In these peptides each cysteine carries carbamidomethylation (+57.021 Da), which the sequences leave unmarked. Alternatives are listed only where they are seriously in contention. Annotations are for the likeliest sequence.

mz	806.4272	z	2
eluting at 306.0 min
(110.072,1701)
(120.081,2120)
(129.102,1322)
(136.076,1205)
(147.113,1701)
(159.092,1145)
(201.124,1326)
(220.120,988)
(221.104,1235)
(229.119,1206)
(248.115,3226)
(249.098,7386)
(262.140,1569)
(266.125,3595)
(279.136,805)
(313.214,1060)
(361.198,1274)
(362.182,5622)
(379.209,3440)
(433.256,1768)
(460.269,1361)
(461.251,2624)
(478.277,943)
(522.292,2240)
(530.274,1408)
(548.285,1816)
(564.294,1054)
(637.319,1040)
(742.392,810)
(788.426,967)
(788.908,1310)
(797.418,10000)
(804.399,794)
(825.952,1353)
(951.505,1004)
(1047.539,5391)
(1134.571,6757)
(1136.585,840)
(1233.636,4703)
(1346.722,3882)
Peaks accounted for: 147.113 = y1 +K | 262.140 = y2 +D | 522.292 = y4 +FL | 637.319 = y5 +D | 1047.539 = y9 | 1134.571 = y10 +S | 1233.636 = y11 +V | 1346.722 = y12 +L | 742.392 = y13^2+ +H | 266.125 = b2 +QH | 379.209 = b3 +L | 478.277 = b4 +V | 129.102 = y1-18 | 248.115 = b2-18 | 249.098 = b2-17 | 361.198 = b3-18 | 362.182 = b3-17 | 460.269 = b4-18 | 461.251 = b4-17 | 548.285 = b5-17 | 797.418 = precursor-18^2+ | 201.124 = int LD-28 | 229.119 = int LD | 110.072 = imm. H | 120.081 = imm. F
Sequence: QHLVSPEALDFLDK
Chance of being right: 99%
Mods: none
Formula: C73H114N18O23
Precursor error: +5.8 ppm
Neutral mass: 1610.840 Da

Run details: The specimen is from Homo sapiens. Experimental condition: extract: multidrug inhibitor bead kinase enrichment; method: 2 m monolithic silica-C18 column, Q Exactive. Tandem mass spectra were obtained by HCD.